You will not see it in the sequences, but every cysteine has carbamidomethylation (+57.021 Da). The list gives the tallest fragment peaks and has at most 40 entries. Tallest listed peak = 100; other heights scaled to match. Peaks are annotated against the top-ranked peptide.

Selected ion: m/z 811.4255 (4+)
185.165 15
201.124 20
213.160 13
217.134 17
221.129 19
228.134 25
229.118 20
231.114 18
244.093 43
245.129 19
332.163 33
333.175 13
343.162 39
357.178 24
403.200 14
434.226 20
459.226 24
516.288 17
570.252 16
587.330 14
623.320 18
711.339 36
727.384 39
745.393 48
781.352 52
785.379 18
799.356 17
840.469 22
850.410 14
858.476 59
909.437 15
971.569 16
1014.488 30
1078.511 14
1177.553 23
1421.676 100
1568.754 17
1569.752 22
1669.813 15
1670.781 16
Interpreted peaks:
mz,ion
333.175,y3 +GEK
434.226,y4 +T
799.356,y6 +W[+15.9949]Y
1014.488,y8 +SK
1177.553,y9 +Y
1421.676,y11 +PF
711.339,y11++
1568.754,y12 +F
1669.813,y13 +T
332.163,b3 +IAM[+15.9949]
516.288,b5 +LA
587.330,b6 +A
745.393,b8 +TG
858.476,b9 +L
971.569,b10 +I
781.352,y6-H2O
909.437,y7-H2O
1078.511,y17-NH3++
727.384,b8-H2O
840.469,b9-H2O
185.165,int IV-CO
201.124,int DL-CO
213.160,int IV
217.134,int FP-CO
228.134,int VQ
229.118,int DL
244.093,int QD
245.129,int FP
343.162,int VQD
357.178,int QDL
403.200,int AM[+15.9949]LA
623.320,int PFYSK
1569.752,y12 M+1
Assignment: IAM[+15.9949]LAATGLIVQDLFTFPFYSKW[+15.9949]YTGEK (prob. 70%)
Neutral mass: 3241.673 Da

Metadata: Enzyme used for proteolysis: trypsin. Acquisition was done on Q Exactive.